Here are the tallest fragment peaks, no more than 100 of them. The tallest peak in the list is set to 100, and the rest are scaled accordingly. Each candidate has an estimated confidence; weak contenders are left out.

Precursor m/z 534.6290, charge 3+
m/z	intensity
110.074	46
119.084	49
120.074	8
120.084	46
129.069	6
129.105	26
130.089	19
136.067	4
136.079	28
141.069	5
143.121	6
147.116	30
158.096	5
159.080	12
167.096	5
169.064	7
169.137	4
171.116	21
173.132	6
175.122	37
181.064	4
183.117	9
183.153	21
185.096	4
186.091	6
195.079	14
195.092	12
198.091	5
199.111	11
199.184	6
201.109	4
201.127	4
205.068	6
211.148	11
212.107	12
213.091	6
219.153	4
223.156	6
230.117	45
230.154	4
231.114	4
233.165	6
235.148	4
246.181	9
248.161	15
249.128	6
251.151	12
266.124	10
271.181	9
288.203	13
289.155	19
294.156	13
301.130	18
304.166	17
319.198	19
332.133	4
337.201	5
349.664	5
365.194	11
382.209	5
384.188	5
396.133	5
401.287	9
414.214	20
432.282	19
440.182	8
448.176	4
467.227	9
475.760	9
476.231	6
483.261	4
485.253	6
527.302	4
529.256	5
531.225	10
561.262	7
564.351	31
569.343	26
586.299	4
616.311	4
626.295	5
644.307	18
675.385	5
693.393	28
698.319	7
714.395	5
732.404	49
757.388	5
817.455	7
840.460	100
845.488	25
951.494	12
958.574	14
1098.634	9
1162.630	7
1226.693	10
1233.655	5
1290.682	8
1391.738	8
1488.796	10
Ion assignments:
y2	248.161
y3	319.198
y4	432.282
y5	569.343
y6	732.404
y7	845.488
y8	958.574
y10	1162.630
y11	1233.655
y12	1290.682
y13	1391.738
y14	1488.796
b7	644.307
b8	757.388
y6-H2O	714.395
y10-CH4SO	1098.634
y12-CH4SO	1226.693
b7-H2O	626.295
b8-CH4SO	693.393
a7	616.311
int(PTGAG)	384.188
int(IYH)	414.214
int(YHLA)	485.253
int(PTGAGM(ox))	531.225
Rank 1: LPTGAGM(ox)LIYHLATK
Confidence in the match: 0.99
Theoretical neutral mass: 1600.8647 Da | Error: +0.3 ppm | Explained intensity: 25% | Bonds covered: 12 of 14 | Measured neutral mass: 1600.865 Da

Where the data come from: The study covers Spodoptera frugiperda and Trichoplusia ni. Recorded for this sample: strain: Sf21; material: cells; extract: tryptic peptides, high pH reversed-phase prefractionated; method: MaxQuant Andromeda peak list, HCD FTMS. For digestion, trypsin was used. Fragment m/z values are singly charged equivalents where a charge could be assigned, and as recorded otherwise.